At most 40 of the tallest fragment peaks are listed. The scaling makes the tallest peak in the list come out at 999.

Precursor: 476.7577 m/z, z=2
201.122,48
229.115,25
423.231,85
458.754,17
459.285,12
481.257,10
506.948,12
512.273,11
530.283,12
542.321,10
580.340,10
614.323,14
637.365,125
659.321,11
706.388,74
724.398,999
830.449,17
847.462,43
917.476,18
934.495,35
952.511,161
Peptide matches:
1) DISK[hydroxyisobutyryl]TFR - high, 90%
Modified residues: hydroxyisobutyrylation on K4 | Elemental formula: C42H69N11O14 | Calculated monoisotopic mass: 951.5025 Da | Precursor mass error: -1.8 ppm | Matched intensity: 88% | Backbone bonds with an ion: 3 of 6 | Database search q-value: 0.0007 | Protein match: Plastin-1 (Pls1, Q3V0K9) | Residues: 87-93 | Taxon: Mus musculus | Measured neutral mass: 951.501 Da
Explained peaks: {"201.122": "a2", "229.115": "b2", "423.231": "y3", "512.273": "b4-H2O", "530.283": "b4", "637.365": "y4", "706.388": "y5-H2O", "724.398": "y5", "952.511": "precursor"}

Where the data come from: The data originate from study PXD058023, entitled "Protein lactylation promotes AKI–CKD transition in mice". Organism(s): Mus musculus. The sample: material: kidney. enzyme=trypsin. Instrument used: timsTOF Pro. Fragments with a clear isotope pattern were recalculated as singly charged ions.